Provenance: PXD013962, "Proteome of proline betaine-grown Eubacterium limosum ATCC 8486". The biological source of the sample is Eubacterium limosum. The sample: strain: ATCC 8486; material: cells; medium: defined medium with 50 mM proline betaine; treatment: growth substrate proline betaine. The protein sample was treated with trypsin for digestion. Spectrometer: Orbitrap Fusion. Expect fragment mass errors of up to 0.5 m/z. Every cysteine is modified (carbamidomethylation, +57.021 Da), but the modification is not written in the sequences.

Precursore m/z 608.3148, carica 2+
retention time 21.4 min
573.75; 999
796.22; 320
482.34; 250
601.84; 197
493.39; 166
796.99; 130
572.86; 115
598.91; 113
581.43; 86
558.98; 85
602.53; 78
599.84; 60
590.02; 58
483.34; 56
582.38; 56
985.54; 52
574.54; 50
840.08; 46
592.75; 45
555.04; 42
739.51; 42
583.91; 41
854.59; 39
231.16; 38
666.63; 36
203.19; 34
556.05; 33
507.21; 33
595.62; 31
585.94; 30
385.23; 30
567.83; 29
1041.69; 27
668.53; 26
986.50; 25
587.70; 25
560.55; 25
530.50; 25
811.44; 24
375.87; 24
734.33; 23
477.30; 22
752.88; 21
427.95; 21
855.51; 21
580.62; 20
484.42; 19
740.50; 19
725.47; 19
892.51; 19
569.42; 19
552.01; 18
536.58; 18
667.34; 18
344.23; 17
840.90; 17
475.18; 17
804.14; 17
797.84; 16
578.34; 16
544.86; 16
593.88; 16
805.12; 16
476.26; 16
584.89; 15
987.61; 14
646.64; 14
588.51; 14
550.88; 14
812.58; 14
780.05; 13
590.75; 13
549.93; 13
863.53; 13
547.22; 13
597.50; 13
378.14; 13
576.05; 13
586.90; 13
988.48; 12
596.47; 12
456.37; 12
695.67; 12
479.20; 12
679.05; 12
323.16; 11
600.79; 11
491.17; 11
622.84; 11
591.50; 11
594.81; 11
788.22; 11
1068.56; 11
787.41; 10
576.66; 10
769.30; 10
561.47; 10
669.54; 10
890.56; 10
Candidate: VMMDEKPPLR
ID confidence: 99%
PTMs: none
Mass error: -0.1 ppm
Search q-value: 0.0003
Species: Eubacterium limosum
Identified fragments:
482.34	y4
493.39	y8²⁺
558.98	y9²⁺
483.34	y4 M+1
985.54	y8
739.51	y6
854.59	y7
231.16	b2
203.19	a2
385.23	y3
1041.69	b9
986.50	y8 M+1
734.33	b6
477.30	b4
427.95	y7²⁺
855.51	y7 M+1
740.50	y6 M+1